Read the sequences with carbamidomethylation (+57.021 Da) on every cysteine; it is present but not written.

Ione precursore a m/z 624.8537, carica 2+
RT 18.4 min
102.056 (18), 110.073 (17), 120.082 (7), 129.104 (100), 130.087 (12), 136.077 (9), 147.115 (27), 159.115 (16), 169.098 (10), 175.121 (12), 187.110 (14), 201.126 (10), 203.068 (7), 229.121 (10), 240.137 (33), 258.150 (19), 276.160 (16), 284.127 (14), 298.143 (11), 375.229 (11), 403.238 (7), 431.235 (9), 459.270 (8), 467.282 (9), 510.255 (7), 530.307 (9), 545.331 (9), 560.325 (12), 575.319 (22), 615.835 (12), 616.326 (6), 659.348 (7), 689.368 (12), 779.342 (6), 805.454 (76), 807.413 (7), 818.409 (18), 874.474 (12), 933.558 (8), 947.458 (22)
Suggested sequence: VSEKPYGIVEK
Estimated confidence: near certain
Molecular formula: C57H93N13O18
Mass error: +13.4 ppm
Cleavages seen: 8 of 10
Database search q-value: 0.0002
Measured neutral mass: 1247.693 Da
Peak labels:
102.06 → imm E
129.10 → y1-H2O
130.09 → y1-NH3
136.08 → imm Y
147.12 → y1
159.12 → a2
169.10 → b2-H2O
187.11 → b2
201.13 → internal VE-CO
229.12 → internal VE
258.15 → y2-H2O
276.16 → y2
298.14 → b3-H2O
375.23 → y3
403.24 → y7++
431.24 → internal PYGI
467.28 → y8++
530.31 → internal PYGIV
545.33 → y5
575.32 → y10++
659.35 → internal PYGIVE
805.45 → y7
874.47 → b8
933.56 → y8

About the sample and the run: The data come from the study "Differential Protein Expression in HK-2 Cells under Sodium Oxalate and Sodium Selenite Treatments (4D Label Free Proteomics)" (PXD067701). The sample under study is from Homo sapiens. Sample details: strain: HK-2; material: cells. Proteins were proteolysed with trypsin. Instrument: Q Exactive (fragmentation by HCD).